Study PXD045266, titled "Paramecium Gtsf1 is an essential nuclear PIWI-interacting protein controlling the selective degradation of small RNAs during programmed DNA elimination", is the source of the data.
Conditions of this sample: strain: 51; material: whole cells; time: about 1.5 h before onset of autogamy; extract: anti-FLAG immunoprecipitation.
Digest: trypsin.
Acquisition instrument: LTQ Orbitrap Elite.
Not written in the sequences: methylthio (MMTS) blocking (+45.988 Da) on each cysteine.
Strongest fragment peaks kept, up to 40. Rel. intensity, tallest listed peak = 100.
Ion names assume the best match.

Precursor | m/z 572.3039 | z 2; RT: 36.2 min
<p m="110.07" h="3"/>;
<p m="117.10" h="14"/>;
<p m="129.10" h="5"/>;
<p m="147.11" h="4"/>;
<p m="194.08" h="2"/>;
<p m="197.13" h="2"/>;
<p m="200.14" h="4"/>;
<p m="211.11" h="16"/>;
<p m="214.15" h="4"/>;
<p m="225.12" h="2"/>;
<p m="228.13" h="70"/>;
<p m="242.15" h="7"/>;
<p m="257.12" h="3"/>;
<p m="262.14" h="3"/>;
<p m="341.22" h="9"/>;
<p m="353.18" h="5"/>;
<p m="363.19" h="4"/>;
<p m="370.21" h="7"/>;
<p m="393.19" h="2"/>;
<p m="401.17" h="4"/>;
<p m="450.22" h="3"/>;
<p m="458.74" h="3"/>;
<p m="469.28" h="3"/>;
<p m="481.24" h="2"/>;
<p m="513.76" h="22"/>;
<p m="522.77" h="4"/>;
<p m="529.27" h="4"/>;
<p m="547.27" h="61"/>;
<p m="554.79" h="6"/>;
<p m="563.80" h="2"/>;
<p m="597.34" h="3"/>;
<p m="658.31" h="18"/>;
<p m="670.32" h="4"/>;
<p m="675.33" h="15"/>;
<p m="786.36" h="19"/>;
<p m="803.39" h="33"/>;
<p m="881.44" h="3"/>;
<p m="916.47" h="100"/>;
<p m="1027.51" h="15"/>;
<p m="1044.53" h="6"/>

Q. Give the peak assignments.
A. 916.47 y8+; 228.13 b2+; 547.27 y5+; 803.39 y7+; 513.76 y9-H2O++; 786.36 y7-NH3+; 658.31 y6-NH3+; 211.11 b2-NH3+; 675.33 y6+; 1027.51 y9-NH3+; 341.22 b3+; 370.21 internal QIQ; 242.15 internal QI; 1044.53 y9+; 200.14 a2+; 522.77 y9++; 529.27 y5-H2O+; 214.15 internal QI-CO; 147.11 y1+; 363.19 y3+; 450.22 y4+; 257.12 internal QQ; 262.14 y2+; 469.28 b4+; 597.34 b5+; 458.74 y8++; 563.80 prec-NH3++; 393.19 y7-H2O++

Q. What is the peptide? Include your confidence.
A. VQIQQPSTDK
Confidence: confident

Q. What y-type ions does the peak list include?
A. y1, y2, y3, y4, y5, y6, y7, y8 and y9.

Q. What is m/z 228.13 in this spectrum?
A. m/z: 228.13 | Ion: b2+ | Description: the first 2 residues (VQ), charge 1+

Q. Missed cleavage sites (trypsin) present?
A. Count: 0.

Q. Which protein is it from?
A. Uncharacterized protein (POCTA_138.1.T0090058, A0A8S1SCR8, Paramecium octaurelia), residues 545 to 554 (other genes whose proteins hold it: 2).